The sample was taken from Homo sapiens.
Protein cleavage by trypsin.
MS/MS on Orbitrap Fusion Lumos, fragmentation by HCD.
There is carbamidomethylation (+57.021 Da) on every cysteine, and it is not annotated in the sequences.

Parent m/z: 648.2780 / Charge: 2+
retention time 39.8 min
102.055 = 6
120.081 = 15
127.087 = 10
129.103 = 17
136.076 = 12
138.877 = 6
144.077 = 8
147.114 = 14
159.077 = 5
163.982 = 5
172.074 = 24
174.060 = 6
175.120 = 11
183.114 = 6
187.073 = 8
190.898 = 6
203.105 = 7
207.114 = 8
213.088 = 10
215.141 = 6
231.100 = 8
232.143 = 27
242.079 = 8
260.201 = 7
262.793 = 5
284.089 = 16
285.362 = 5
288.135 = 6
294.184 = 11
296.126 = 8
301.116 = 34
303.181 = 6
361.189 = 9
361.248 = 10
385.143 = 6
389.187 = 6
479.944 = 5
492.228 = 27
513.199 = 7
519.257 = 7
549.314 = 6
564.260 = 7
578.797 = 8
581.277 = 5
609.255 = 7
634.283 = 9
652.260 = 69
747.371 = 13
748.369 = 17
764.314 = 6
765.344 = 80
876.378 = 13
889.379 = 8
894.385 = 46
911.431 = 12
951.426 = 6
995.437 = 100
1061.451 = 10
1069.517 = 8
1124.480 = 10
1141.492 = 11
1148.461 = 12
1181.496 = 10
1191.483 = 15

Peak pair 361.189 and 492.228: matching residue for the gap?
The two peaks differ by 131.039; this matches methionine (M), residue mass 131.040.

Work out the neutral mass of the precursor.
First m/z − 1.00728, then × 2: 1294.541 Da.

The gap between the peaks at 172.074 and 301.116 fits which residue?
The residue matching the gap of 129.042 is glutamate (E), residue mass 129.043.

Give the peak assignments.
{"y_1 +R": 175.120, "y_2 +G": 232.143, "y_3 +E": 361.189, "y_4 +M": 492.228, "y_5 +C": 652.260, "y_6 +L": 765.344, "y_7 +E": 894.385, "y_8 +T": 995.437, "y_9 +E": 1124.480, "y_10 +G": 1181.496, "b_2 +NG": 172.074, "b_3 +E": 301.116, "y_7-H2O": 876.378, "b_3-NH3": 284.089, "b_4-NH3": 385.143, "b_5-H2O": 513.199, "a_2": 144.077, "internal-GE-CO": 159.077, "internal-GE": 187.073, "internal-ET-CO": 203.105, "internal-ET-H2O": 213.088, "internal-ET": 231.100, "imm E": 102.055}

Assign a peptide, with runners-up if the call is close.
NGETELCMEGR (prob. 99%)

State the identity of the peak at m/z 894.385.
mz=894.385; ion=y_7; description=the last 7 residues (ELCMEGR), charge 1+